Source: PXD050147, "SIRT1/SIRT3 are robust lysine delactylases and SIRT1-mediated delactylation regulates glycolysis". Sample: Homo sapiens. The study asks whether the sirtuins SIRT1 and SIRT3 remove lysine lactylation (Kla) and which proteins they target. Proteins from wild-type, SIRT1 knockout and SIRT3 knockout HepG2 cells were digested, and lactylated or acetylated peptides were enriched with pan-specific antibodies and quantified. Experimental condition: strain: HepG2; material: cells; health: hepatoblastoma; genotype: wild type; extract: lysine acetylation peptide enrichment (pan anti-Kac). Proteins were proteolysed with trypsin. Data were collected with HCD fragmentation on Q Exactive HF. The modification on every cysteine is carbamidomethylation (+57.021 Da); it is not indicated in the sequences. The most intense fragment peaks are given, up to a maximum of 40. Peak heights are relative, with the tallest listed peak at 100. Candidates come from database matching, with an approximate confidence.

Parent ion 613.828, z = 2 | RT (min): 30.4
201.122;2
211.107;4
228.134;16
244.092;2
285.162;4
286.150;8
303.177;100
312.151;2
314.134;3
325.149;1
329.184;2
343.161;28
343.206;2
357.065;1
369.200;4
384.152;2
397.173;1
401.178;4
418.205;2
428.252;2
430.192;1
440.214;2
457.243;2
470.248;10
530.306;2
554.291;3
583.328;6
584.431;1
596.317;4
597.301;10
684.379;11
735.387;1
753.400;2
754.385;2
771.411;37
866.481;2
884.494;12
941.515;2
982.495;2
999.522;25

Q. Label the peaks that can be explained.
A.
201.122 internal-IS
211.107 b2-NH3
228.134 b2
325.149 b3-H2O
343.161 b3
369.200 y3
470.248 y4
583.328 y5
684.379 y6
753.400 y7-H2O
754.385 y7-NH3
771.411 y7
866.481 y8-H2O
884.494 y8
982.495 y9-NH3
999.522 y9

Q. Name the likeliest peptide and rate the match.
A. GK[Acetyl]DISTITGHR
Probability correct: 0.98
Not ruled out: n/a

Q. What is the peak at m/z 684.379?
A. For m/z 684.379, the assignment is y6: the last 6 residues (TITGHR), charge 1+.

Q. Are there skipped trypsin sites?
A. No, none.

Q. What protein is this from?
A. Remodeling and spacing factor 1 (RSF1, Q96T23), residues 1049 to 1059.

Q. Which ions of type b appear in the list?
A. b2 and b3.